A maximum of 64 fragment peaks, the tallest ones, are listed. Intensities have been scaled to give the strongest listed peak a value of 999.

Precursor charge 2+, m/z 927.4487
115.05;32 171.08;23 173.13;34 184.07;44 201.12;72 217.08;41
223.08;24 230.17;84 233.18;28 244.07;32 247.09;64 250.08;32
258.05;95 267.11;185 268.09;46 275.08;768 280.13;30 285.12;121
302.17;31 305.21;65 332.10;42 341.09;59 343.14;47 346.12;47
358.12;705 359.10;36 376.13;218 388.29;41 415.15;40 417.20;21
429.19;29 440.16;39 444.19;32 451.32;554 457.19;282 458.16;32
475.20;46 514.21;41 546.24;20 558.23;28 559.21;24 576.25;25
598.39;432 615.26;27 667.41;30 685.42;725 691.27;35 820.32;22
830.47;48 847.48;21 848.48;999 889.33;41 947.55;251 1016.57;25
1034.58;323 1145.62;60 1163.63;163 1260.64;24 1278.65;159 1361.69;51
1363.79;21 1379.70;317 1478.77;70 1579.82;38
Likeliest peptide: NC[+57.0215]TVTDESVYSFK[+304.2071] (0.99)
Modified residues: carbamidomethylation on C2 and a TMTpro tag on K13
Molecular formula: C74[13C]7H125N17[15N]2O28S
Calculated monoisotopic mass: 1852.8838 Da
Error: -0.5 ppm
Cleavages seen: 11 of 12
Organism: Python bivittatus
Order not fixed by the main ion series: N1-C2
Peak identities:
173.13	internal-TV-CO
201.12	internal-TV
217.08	internal-TD
247.09	a2
258.05	b2-NH3
275.08	b2
302.17	internal-TVT
305.21	intact tag
346.12	internal-TDE
358.12	b3-H2O
359.10	b3-NH3
376.13	b3
417.20	internal-TVTD
451.32	y1
457.19	b4-H2O
475.20	b4
558.23	b5-H2O
559.21	b5-NH3
576.25	b5
598.39	y2
667.41	y3-H2O
685.42	y3
691.27	b6
820.32	b7
830.47	y4-H2O
848.48	y4
889.33	b8-H2O
947.55	y5
1016.57	y6-H2O
1034.58	y6
1145.62	y7-H2O
1163.63	y7
1260.64	y8-H2O
1278.65	y8
1361.69	y9-H2O
1379.70	y9
1478.77	y10
1579.82	y11

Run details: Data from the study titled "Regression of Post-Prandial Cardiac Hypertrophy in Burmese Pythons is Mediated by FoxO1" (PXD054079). Taxonomy: Python bivittatus. The sample: material: heart ventricle tissue; mixed: pooled feeding timepoints (TMT multiplex). The protein sample was treated with trypsin for digestion. Which instrument? Q Exactive HF-X. Note that fragments of known charge are reported as if singly charged.